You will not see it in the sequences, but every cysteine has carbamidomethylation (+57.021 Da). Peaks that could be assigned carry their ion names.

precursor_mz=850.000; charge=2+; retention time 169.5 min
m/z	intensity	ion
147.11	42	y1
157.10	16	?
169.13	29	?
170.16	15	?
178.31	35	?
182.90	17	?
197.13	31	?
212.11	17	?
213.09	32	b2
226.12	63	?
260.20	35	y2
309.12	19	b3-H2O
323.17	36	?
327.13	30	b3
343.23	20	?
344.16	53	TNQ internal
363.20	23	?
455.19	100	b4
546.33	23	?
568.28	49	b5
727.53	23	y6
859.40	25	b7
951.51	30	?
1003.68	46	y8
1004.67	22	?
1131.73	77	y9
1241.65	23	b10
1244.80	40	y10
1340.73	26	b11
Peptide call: [-17.0265]-QTNQLQYLLRVVLK
Certainty: 99%
Not ruled out: none in contention
Modified residues: cyclisation to pyroglutamate on the N-terminus | Monoisotopic mass: 1697.9828 Da | Bond coverage: 11 of 13 | Protein match: Bromodomain-containing protein 4 (BRD4, O60885) | Location: 59-72

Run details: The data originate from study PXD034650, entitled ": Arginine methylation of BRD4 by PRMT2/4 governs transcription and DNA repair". The sample originates from Homo sapiens. Experimental condition: strain: HEK293T; material: Myc-BRD4 immunoprecipitate gel band; genotype: overexpression of Myc-BRD4. Peptides were generated by digestion with trypsin. Data were collected with HCD fragmentation on Orbitrap Fusion Lumos.